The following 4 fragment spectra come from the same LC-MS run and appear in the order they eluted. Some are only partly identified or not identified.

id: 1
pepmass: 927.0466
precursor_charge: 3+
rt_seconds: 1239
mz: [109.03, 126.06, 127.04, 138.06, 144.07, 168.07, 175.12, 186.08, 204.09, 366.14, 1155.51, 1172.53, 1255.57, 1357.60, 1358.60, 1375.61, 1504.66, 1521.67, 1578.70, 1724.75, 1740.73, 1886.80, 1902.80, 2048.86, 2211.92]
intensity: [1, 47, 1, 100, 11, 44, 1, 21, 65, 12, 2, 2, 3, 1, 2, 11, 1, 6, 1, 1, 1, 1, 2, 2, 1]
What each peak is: no assignments
Best candidate: none found
Observed mass: 2778.118 Da

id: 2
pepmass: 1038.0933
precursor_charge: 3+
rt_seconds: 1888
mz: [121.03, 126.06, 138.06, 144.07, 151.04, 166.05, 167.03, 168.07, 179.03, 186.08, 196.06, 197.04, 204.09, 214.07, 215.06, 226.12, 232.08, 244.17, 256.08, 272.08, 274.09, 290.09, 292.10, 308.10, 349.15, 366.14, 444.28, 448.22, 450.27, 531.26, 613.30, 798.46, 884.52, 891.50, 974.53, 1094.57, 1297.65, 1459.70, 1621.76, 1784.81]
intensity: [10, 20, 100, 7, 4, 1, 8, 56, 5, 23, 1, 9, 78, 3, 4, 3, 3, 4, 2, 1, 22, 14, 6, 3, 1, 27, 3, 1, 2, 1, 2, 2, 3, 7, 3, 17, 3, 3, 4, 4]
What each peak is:
mz,ion
244.17,y2
444.28,y4
349.15,b3
448.22,b4
138.06,oxonium HexNAc fragment
144.07,oxonium HexNAc fragment
168.07,oxonium HexNAc-2H2O
186.08,oxonium HexNAc-H2O
204.09,oxonium HexNAc
274.09,oxonium NeuAc-H2O
290.09,oxonium NeuGc-H2O
292.10,oxonium NeuAc
308.10,oxonium NeuGc
366.14,oxonium HexHexNAc
891.50,Y0
1094.57,Y1
1297.65,Y2
1459.70,Y3
1621.76,Y4
Best candidate: YAN[+2220.7674]VSLPK
P(correct): 0.90
Other candidates: none
Intensity explained: 80% | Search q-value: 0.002 | Observed mass: 3111.258 Da

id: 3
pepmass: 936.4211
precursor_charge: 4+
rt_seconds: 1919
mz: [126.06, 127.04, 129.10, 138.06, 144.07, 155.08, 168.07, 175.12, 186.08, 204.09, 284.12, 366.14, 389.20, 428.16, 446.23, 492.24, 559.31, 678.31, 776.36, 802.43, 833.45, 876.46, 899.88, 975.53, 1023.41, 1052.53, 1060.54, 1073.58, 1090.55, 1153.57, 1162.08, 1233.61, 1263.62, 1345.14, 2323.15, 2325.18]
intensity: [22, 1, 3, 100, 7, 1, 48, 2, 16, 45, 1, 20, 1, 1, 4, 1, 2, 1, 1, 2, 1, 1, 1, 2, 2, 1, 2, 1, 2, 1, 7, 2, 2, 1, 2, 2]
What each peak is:
mz,ion
175.12,y1
876.46,b9
975.53,b10
1090.55,b11
138.06,oxonium HexNAc fragment
144.07,oxonium HexNAc fragment
168.07,oxonium HexNAc-2H2O
186.08,oxonium HexNAc-H2O
204.09,oxonium HexNAc
366.14,oxonium HexHexNAc
1060.54,Y0++
1162.08,Y1++
1263.62,Y2++
2323.15,Y1
Best candidate: YKGTAGNALVDGASQLVGEN[+1622.5816]R
P(correct): 0.90
Other candidates: none
Intensity explained: 82% | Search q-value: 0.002 | Observed mass: 3741.655 Da

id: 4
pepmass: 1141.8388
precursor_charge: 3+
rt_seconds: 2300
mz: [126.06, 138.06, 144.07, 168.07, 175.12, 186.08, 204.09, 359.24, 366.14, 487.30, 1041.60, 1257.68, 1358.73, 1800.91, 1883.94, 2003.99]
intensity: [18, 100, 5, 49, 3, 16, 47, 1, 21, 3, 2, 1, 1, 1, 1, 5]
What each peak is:
mz,ion
175.12,y1
359.24,y3
487.30,y4
1041.60,y9
1257.68,y11
1358.73,y12
138.06,oxonium HexNAc fragment
144.07,oxonium HexNAc fragment
168.07,oxonium HexNAc-2H2O
186.08,oxonium HexNAc-H2O
204.09,oxonium HexNAc
366.14,oxonium HexHexNAc
1800.91,Y0
2003.99,Y1
Best candidate: AEN[+1622.5816]QTSEAEQLIQAIR
P(correct): 0.90
Other candidates: none
Intensity explained: 93% | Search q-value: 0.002 | Observed mass: 3422.495 Da

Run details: Sampled organism(s): Equus caballus. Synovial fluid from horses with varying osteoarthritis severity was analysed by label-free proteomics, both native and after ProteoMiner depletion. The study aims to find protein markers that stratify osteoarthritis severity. Sample details: material: synovial fluid; extract: native (no depletion). The proteins were cleaved with trypsin. For these measurements the instrument was Q Exactive.